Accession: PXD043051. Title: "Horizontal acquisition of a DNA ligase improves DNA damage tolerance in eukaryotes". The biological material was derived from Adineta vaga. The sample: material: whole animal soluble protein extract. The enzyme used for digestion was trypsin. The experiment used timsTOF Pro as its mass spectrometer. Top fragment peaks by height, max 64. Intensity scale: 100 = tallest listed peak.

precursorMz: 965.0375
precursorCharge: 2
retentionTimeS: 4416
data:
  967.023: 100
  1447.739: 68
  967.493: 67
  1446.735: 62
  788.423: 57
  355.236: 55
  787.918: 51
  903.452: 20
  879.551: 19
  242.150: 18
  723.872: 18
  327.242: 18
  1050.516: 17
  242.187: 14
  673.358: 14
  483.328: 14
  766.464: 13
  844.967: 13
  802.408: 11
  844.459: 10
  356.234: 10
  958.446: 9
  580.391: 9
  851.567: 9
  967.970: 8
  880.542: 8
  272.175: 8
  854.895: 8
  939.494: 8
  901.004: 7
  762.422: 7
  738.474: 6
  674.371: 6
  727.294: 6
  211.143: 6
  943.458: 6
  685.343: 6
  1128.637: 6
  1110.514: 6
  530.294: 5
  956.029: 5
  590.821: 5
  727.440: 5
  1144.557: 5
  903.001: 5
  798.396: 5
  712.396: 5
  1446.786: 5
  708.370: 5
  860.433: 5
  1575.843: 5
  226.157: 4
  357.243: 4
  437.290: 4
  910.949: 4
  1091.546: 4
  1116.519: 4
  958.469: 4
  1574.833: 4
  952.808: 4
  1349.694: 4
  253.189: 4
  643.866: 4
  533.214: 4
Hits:
* GALIKPWLFTEIQEQR, 99%
Modifications: none
Elemental formula: C90H141N23O24
Calculated monoisotopic mass: 1928.0520 Da
Matched intensity: 54%
Cleavages seen: 10 of 15
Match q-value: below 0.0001
Measured neutral mass: 1928.060 Da
Peak assignments:
y11+ isotope 1447.739
y11+ 1446.735
y12++ isotope 788.423
b4+ 355.236
y12++ 787.918
y7+ 903.452
b8+ 879.551
b3+ 242.150
y11++ 723.872
y8+ 1050.516
y5+ 673.358
b5+ 483.328
b7+ 766.464
y13++ isotope 844.967
y6+ 802.408
y13++ 844.459
b6+ 580.391
y14++ 901.004
precursor-H2O++ 956.029
y12+ isotope 1575.843
y12+ 1574.833
y10+ 1349.694